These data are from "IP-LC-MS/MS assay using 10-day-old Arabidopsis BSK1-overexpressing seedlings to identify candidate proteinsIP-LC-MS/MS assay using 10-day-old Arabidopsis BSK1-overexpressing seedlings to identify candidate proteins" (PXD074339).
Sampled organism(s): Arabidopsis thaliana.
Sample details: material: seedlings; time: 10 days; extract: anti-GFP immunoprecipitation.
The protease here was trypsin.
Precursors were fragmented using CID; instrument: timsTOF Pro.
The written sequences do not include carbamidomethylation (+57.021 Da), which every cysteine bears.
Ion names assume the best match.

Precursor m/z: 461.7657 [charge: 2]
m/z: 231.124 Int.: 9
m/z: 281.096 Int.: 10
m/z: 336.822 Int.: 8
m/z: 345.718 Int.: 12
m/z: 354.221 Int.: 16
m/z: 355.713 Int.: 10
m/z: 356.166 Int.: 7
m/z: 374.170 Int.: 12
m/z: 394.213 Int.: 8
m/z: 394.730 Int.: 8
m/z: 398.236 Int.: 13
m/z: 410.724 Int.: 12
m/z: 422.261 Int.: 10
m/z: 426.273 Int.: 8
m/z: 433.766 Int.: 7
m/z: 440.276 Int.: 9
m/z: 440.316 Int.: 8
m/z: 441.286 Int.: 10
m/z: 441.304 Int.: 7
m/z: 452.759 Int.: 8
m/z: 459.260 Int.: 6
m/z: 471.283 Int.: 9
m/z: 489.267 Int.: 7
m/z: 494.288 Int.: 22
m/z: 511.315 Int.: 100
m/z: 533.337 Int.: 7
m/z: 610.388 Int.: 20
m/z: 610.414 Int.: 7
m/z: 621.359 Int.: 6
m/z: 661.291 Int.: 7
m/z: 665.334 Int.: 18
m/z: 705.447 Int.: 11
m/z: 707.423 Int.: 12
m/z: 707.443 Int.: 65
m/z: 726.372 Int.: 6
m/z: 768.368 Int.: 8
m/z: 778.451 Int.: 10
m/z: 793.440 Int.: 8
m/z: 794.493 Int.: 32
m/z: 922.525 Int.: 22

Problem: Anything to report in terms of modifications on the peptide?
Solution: No, none.

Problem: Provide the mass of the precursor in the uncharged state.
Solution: 921.517 Da; that is (m/z − 1.00728) times 2.

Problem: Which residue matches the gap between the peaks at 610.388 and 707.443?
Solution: Taking the difference yields 97.055, in agreement with proline (P), residue mass 97.053.

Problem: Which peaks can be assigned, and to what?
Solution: y3 +HKR 440.276, y4 +A 511.315, y5 +V 610.388, y6 +P 707.443, y6²⁺ 354.221, y4-NH3 494.288, b5-H2O 394.213, precursor-H2O²⁺ 452.759, precursor 922.525

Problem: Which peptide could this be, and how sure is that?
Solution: GASPVAHKR, probability 0.99

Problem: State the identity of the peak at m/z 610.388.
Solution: m/z 610.388: y5, the last 5 residues (VAHKR), charge 1+.

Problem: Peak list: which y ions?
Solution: y3, y4, y5 and y6.

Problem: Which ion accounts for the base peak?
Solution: The ion observed at m/z 511.315 is y4. It represents the last 4 residues (AHKR), charge 1+.